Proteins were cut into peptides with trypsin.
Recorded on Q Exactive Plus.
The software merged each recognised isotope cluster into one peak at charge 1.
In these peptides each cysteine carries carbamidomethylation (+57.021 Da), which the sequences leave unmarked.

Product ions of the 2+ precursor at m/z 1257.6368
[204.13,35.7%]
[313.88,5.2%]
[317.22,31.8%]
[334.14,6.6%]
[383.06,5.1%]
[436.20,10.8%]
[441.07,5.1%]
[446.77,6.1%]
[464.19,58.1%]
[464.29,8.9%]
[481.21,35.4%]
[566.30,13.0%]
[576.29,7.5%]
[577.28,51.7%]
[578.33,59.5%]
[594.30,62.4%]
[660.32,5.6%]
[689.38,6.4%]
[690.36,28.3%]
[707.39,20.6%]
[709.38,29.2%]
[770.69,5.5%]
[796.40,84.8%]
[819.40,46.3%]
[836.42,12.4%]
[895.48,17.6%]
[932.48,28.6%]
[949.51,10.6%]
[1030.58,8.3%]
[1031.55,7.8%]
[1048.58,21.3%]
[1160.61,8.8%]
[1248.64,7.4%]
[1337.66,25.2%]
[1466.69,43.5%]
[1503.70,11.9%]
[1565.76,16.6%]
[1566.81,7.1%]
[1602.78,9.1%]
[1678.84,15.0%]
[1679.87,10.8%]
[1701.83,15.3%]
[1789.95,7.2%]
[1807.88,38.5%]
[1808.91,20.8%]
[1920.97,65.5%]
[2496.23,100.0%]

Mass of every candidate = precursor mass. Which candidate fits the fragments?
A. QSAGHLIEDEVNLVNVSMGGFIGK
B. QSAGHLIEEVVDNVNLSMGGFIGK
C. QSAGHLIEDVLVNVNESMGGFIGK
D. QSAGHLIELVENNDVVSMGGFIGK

Option D. Number of matched b and y ions: 14 for A, 13 for B, 13 for C and 19 for D.

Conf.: 99%
Matched peaks:
y8 796.40
y18 1920.97
b6 594.30
y6 578.33
b5-NH3 464.19
b6-NH3 577.28
b8-NH3 819.40
y14 1466.69
y17 1807.88
y2 204.13
b5 481.21
y3 317.22
y7 709.38
b9-NH3 932.48
b7-NH3 690.36
y13 1337.66
b10 1048.58
b7 707.39
y9 895.48
y15 1565.76
b16-NH3 1701.83
y16 1678.84
b8 836.42
b14-NH3 1503.70
b9 949.51
b15-NH3 1602.78
y4 464.29
b11-NH3 1160.61
b10-H2O 1030.58
b10-NH3 1031.55
b6-H2O 576.29
precursor-H2O++ 1248.64
b7-H2O 689.38
y13-H2O++ 660.32